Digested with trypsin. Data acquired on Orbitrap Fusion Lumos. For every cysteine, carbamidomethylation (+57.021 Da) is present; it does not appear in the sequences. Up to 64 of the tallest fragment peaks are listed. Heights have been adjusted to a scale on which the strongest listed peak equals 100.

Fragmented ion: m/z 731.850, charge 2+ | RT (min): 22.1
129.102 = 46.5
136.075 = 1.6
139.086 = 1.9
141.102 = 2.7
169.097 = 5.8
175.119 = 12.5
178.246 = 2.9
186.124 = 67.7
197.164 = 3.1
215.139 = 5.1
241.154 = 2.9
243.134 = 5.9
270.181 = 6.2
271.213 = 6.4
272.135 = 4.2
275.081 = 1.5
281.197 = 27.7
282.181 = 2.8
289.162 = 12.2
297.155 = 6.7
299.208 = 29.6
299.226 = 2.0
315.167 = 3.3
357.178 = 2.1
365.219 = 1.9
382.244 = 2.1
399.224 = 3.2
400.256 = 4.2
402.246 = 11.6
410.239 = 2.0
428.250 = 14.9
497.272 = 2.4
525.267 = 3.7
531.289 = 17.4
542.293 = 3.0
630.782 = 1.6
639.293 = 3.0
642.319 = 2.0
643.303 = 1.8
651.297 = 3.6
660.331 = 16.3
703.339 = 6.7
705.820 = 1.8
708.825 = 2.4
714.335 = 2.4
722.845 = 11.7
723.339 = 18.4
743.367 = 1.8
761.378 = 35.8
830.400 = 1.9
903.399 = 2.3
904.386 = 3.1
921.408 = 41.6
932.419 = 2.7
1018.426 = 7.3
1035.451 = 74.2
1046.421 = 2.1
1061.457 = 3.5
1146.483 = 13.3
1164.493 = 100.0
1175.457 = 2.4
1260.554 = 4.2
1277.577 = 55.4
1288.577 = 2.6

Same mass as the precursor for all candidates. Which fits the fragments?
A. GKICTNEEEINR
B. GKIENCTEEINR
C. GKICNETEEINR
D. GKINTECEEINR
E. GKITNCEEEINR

The answer is B.

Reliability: firm
Explained peaks: b2-NH3 = 169.097, y1 = 175.119, b2 = 186.124, internal IE-CO = 215.139, internal IE = 243.134, a3 = 271.213, y2-NH3 = 272.135, internal NC = 275.081, b3-H2O = 281.197, b3-NH3 = 282.181, y2 = 289.162, b3 = 299.208, internal IEN = 357.178, a4 = 400.256, y3 = 402.246, b4-H2O = 410.239, b4 = 428.250, b5-NH3 = 525.267, y4 = 531.289, b5 = 542.293, y10-NH3(2+) = 630.782, y10(2+) = 639.293, y5-H2O = 642.319, y5-NH3 = 643.303, y5 = 660.331, y11(2+) = 703.339, precursor-H2O(2+) = 722.845, precursor-NH3(2+) = 723.339, y6-H2O = 743.367, y6 = 761.378, y7-H2O = 903.399, y7-NH3 = 904.386, y7 = 921.408, b8 = 932.419, y8-NH3 = 1018.426, y8 = 1035.451, b9 = 1061.457, y9-H2O = 1146.483, y9 = 1164.493, y10-NH3 = 1260.554, y10 = 1277.577, b11 = 1288.577